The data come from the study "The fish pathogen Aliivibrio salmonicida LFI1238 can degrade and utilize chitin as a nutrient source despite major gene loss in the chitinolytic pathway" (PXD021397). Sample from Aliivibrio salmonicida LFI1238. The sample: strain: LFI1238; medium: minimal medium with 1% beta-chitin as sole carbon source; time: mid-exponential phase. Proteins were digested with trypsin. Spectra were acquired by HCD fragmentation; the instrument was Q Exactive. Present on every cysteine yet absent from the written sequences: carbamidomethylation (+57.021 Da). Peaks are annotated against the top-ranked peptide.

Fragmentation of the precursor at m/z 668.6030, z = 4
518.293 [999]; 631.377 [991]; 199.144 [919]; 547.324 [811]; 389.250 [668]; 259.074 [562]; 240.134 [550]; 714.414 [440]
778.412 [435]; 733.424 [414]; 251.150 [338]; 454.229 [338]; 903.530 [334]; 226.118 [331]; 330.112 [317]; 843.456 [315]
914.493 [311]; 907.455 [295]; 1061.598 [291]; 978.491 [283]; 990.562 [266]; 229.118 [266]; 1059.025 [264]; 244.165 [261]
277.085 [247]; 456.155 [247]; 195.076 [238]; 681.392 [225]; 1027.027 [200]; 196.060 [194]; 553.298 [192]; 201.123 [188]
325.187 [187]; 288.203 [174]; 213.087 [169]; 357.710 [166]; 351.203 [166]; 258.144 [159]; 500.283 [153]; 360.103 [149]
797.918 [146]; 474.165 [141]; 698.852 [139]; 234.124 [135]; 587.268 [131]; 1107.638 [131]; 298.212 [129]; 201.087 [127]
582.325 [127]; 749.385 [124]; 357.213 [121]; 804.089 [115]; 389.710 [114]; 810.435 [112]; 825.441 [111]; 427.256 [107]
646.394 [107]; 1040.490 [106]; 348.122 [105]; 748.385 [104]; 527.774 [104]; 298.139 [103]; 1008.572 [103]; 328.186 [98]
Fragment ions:
| m/z | ion |
|---|---|
| 288.20 | y2 +LR |
| 389.25 | y3 +T |
| 518.29 | y4 +E |
| 631.38 | y5 +L |
| 778.41 | y6 +M(ox) |
| 389.71 | y6++ |
| 907.46 | y7 +E |
| 454.23 | y7++ |
| 978.49 | y8 +A |
| 1059.03 | y18++ |
| 199.14 | b2 +VV |
| 298.21 | b3 +V |
| 427.26 | b4 +E |
| 1008.57 | b9 |
| 1107.64 | b10 +V |
| 797.92 | b14++ |
| 500.28 | y4-H2O |
| 714.41 | y6-CH4SO |
| 357.71 | y6-CH4SO++ |
| 843.46 | y7-CH4SO |
| 914.49 | y8-CH4SO |
| 1027.03 | y18-CH4SO++ |
| 990.56 | b9-H2O |
| 325.19 | internal PQV |
| 328.19 | internal VVE |
| 330.11 | internal AEM(ox)-H2O |
| 348.12 | internal AEM(ox) |
| 357.21 | internal VEK |
| 360.10 | internal DED |
| 553.30 | internal PQVEV |
| 681.39 | internal PQVEVK |
Assignment: VVVEKPQVEVKDEDVAEM(ox)LETLR
Confidence: 0.99
Other candidates: n/a
Chemical formula: C115H195N29O41S
Mass error: +1.6 ppm
Matched intensity: 55%
Backbone bonds with an ion: 14 of 22
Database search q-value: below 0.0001
Protein's organism: Aliivibrio salmonicida